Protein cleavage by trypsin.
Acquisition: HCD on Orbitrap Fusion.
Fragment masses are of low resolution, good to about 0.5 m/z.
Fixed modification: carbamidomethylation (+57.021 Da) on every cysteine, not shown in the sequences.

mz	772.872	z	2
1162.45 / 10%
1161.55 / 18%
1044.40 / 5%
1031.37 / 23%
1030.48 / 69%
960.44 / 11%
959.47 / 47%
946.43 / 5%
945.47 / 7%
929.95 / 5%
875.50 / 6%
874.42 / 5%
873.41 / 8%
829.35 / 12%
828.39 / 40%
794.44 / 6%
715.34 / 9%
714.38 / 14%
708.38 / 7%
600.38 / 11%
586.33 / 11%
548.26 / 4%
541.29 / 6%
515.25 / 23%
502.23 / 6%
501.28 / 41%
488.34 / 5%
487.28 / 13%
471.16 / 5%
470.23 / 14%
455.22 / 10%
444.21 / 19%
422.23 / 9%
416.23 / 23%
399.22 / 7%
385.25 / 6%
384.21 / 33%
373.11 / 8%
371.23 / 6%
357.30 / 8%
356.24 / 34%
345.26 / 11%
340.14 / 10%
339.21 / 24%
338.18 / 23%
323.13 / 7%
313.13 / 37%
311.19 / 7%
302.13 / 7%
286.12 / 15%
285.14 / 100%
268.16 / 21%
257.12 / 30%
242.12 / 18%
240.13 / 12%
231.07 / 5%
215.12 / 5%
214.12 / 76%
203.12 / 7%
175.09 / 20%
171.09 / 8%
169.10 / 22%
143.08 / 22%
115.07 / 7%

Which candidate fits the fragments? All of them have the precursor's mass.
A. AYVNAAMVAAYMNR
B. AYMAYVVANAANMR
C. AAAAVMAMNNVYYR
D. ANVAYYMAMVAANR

C, AAAAVMAMNNVYYR. In terms of matched b and y ions, the counts are 1 for A, 3 for B, 17 for C and 3 for D.

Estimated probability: 99%
Peak assignments: {"285.14": "b4", "214.12": "b3", "1030.48": "y8", "959.47": "y7", "501.28": "y3", "828.39": "y6", "356.24": "a5", "384.21": "b5", "257.12": "a4", "1031.37": "y8 13C", "338.18": "y2", "515.25": "b6", "143.08": "b2", "268.16": "b4-NH3", "175.09": "y1", "1161.55": "y9", "714.38": "y5", "487.28": "a6", "829.35": "y6 13C", "960.44": "y7 13C", "600.38": "y4", "586.33": "b7", "1162.45": "y9 13C", "115.07": "a2", "945.47": "b10", "502.23": "y3 13C", "385.25": "b5 13C", "1044.40": "b11", "946.43": "b10 13C"}